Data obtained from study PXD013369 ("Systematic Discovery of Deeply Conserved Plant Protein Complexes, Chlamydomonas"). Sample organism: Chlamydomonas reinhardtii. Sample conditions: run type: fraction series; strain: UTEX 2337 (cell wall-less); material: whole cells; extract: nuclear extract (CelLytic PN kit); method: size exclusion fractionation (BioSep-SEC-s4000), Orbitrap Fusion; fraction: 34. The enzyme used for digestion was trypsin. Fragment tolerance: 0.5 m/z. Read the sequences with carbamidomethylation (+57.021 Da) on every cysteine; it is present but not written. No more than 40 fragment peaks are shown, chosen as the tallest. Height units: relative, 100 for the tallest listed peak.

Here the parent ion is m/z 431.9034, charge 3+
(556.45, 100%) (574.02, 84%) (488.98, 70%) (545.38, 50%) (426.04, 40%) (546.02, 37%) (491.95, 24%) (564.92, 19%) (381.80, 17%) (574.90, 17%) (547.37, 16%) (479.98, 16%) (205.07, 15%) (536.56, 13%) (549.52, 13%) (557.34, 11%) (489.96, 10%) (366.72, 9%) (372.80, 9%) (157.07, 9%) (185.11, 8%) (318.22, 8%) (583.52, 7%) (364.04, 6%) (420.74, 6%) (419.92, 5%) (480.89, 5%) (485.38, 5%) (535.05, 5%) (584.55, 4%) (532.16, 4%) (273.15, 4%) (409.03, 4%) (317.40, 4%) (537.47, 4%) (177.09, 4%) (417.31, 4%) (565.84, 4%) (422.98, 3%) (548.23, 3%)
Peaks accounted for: y5++ (317.40), y6++ (381.80), y8++ (488.98), y9++ (545.38), y10++ (574.02), b2 (205.07), b3 (318.22), b4 (417.31), b5 (532.16), y6-H2O++ (372.80), y8-H2O++ (479.98), a2 (177.09), precursor-H2O+++ (426.04)
Candidate: FGIVDEETKKK (99%)
Elemental formula: C58H96N14O19
Explained intensity: 48%
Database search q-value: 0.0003
Protein: Uncharacterized protein (CHLRE_03g176100v5, A8IDY8)
Residues: 200-210
Order not fixed by the main ion series: E7-K11